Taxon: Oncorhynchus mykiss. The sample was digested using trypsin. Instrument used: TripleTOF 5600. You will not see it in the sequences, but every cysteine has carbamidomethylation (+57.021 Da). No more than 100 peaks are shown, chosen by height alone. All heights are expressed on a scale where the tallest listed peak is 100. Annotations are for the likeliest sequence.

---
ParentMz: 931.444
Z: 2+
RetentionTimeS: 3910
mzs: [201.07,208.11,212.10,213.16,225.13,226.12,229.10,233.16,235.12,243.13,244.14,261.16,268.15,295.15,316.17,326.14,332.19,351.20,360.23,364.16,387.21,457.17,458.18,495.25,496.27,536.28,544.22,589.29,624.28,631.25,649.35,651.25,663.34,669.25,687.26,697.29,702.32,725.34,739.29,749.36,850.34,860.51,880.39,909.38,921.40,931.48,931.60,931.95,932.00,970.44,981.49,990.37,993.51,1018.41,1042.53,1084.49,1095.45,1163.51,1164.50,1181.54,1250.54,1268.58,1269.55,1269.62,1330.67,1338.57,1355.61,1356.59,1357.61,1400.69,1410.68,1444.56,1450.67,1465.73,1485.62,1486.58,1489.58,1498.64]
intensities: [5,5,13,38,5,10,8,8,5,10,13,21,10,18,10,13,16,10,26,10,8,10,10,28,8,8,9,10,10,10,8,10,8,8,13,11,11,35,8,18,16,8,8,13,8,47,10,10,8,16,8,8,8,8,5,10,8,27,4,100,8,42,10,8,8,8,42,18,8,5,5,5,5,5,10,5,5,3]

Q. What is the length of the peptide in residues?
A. Residue count: 16.

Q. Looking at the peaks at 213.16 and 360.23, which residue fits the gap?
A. Here the gap is 147.07, a match for phenylalanine (F) with its residue mass of 147.07.

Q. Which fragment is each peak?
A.
- y2 +NK, 261.16
- y3 +A, 332.19
- y4 +Y, 495.25
- y6 +TE, 725.34
- y8 +NM, 970.44
- y9 +N, 1084.49
- y10 +P, 1181.54
- y11 +S, 1268.58
- y12 +S, 1355.61
- b2 +VL, 213.16
- b3 +F, 360.23
- y2-NH3, 244.14
- y10-H2O, 1163.51
- y11-H2O, 1250.54
- y12-NH3, 1338.57
- y13-NH3, 1485.62
- b6-H2O, 663.34
- int(PN), 212.10
- int(FF), 295.15
- int(EYA), 364.16

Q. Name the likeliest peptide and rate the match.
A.
#1 VLFFSSPNNMTEYANK 0.99

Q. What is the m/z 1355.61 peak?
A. What appears at m/z 1355.61 is y12, namely the last 12 residues (SSPNNMTEYANK), charge 1+.

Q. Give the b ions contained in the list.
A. b2 and b3.

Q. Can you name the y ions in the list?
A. y2, y3, y4, y6, y8, y9, y10, y11 and y12.